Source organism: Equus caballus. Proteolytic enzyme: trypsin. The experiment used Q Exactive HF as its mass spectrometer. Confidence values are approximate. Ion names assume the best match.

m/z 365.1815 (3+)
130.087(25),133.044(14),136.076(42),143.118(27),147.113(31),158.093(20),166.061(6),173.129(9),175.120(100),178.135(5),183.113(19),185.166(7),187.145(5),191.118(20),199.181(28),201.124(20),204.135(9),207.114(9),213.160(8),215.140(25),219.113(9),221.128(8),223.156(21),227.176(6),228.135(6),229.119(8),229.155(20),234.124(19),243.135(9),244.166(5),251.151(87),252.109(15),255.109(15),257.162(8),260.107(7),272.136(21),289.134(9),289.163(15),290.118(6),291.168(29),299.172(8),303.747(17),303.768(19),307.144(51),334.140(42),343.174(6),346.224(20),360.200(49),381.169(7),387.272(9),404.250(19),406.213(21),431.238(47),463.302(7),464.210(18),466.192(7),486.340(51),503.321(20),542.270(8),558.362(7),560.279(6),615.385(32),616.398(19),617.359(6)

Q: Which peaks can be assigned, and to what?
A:
175.12	y(1)
360.20	y(3)
431.24	y(4)
334.14	b(3)
272.14	y(2)-NH3
158.09	y(1)-NH3
191.12	a(2)
289.16	y(2)
219.11	b(2)
542.27	y(5)-H2O
343.17	y(3)-NH3
560.28	y(5)

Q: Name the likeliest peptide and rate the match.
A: FADLSEAANR
Conf.: confident, 99%
Lower-ranked matches: none found

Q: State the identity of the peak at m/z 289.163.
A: You are looking at y(2) at m/z 289.163, which corresponds to the last 2 residues (NR), charge 1+.

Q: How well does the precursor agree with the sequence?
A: The theoretical value, m/z 365.1806, yields a relative error of +2.4 ppm.